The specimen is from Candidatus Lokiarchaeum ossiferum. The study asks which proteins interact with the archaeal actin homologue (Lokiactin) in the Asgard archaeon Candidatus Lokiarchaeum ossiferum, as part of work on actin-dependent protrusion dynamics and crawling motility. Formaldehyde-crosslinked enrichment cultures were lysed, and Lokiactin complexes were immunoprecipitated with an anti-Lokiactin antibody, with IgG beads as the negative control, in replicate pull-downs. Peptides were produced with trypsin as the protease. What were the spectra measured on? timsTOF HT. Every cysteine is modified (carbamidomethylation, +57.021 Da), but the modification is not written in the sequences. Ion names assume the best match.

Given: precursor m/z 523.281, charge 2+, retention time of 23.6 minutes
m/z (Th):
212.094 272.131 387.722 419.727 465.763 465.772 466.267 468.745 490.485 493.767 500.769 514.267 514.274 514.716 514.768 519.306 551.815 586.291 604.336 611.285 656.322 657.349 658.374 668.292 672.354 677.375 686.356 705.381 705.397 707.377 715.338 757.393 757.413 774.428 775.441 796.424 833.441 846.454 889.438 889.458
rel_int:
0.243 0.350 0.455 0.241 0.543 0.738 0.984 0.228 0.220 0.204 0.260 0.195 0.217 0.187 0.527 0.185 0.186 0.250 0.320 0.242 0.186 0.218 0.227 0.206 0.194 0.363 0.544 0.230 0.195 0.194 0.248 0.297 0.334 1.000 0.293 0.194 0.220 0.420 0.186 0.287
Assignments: 677.38 -> y6; 774.43 -> y7 +P; 387.72 -> y7^2; 465.76 -> y8^2 +R; 272.13 -> b2 +DR; 686.36 -> b6; 757.39 -> b7 +A; 514.27 -> prec-18^2; 514.77 -> prec-17^2
Potential peptides: {"DRPGFIANR": "confident, 98%"}
PTMs: none
Calculated monoisotopic mass: 1044.5465 Da
Explained intensity: 34%
Cleavages seen: 5 of 8
Protein: Fatty acid oxidation complex subunit alpha (NEF87_005038, A0ABY6HZE6)